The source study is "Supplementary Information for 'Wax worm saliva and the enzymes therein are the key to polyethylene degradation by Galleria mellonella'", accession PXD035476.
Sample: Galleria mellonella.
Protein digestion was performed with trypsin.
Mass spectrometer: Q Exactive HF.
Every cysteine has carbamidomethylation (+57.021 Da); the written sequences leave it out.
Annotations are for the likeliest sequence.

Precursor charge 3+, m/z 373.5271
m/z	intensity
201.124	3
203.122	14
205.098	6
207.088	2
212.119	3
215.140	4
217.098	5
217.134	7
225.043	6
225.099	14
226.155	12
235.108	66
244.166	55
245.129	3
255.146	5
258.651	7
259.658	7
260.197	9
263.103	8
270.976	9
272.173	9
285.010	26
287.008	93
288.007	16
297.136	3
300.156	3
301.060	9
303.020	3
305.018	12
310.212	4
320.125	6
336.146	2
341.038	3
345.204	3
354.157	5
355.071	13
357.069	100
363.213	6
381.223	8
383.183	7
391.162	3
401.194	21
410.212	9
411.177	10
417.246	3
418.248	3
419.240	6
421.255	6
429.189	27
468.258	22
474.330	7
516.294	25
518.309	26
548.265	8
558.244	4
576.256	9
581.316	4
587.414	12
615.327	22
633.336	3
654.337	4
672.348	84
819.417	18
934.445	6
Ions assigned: y2 +PK 244.166, y3 +H 381.223, y4 +S 468.258, y5 +F 615.327, y6 +G 672.348, y7 +F 819.417, y7++ 410.212, y8 +D 934.445, b3 +IAD 300.156, y2-H2O 226.155, y3-H2O 363.213, y6-H2O 654.337, internal-DFG 320.125, internal-ADFG 391.162, internal-GFSH 429.189
Leading candidate: IADFGFSHPK
Certainty: 99%
Next best: none found
Calculated monoisotopic mass: 1117.5556 Da
Matched intensity: 31%
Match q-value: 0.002
Cleavage: one end was not made by the enzyme